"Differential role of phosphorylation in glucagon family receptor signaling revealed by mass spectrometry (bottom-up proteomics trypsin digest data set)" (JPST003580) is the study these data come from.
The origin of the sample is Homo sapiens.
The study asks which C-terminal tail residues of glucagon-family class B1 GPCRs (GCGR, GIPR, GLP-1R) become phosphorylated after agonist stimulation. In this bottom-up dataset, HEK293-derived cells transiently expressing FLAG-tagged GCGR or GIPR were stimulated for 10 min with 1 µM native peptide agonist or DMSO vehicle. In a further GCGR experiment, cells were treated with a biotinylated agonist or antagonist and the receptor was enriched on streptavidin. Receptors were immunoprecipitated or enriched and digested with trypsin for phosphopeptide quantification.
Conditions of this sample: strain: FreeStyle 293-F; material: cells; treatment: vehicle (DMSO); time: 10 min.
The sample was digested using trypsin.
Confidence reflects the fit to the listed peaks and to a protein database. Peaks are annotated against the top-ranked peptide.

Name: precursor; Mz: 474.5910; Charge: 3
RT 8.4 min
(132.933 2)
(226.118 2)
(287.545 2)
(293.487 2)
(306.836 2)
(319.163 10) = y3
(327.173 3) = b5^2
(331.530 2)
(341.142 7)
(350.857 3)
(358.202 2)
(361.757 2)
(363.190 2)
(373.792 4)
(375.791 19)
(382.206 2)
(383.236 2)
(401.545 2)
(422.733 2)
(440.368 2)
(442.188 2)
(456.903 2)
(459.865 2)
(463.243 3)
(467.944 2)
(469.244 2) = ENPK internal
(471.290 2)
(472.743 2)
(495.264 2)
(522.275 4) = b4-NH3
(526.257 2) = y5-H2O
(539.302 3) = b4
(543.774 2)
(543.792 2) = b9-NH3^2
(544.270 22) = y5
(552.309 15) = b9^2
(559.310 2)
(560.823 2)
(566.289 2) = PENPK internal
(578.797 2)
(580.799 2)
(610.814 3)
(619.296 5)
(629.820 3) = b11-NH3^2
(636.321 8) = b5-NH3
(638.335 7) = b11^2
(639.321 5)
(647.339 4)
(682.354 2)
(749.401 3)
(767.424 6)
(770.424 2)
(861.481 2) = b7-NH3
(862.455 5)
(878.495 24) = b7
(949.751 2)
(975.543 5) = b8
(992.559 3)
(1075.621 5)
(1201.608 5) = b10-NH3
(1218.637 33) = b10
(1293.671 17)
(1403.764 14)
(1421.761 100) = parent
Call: RRPENPKPQDGK
Probability correct: 99%
Formula: C59H100N22O19
Share of listed intensity explained: 61%
Bond coverage: 7 of 11
From protein: Y-box-binding protein 1 (YBX1, P67809)
Location: 290-301
Organism: Homo sapiens
Order not fixed by the main ion series: R1-E4, P6-K7